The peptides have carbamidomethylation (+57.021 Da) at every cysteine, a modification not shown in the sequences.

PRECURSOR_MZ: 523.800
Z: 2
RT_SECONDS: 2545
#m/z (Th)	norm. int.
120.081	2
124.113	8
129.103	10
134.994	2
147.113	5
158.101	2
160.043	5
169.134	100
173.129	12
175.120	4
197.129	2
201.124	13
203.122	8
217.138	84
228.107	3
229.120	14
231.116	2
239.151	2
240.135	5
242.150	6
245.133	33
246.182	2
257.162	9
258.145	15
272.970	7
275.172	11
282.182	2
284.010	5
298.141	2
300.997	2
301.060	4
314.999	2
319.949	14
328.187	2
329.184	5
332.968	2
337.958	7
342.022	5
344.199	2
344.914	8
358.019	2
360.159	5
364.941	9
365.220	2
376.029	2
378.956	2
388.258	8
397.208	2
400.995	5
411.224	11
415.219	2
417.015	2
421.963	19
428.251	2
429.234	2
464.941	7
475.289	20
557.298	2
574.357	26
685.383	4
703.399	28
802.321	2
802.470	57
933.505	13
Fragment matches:
129.103 y1-H2O
147.113 y1
173.129 internal SL-CO
201.124 internal SL
203.122 internal MV-CO
217.138 a2
229.120 internal VE
231.116 internal MV
242.150 internal LQ
245.133 b2
257.162 y2-H2O
258.145 y2-NH3
275.172 y2
328.187 internal VEV
329.184 internal SLQ
344.199 b3
360.159 internal MVE
388.258 y3
415.219 internal VEVS
428.251 internal VSLQ
429.234 internal EVSL
475.289 y4
574.357 y5
685.383 y6-H2O
703.399 y6
802.470 y7
933.505 y8
Proposed peptides: {"IMVEVSLQK": "almost certain"}
Cleavages seen: 8 of 8; Organism: Homo sapiens

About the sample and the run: The sample was taken from Homo sapiens. Cleavage enzyme: trypsin. The fragments were produced by HCD.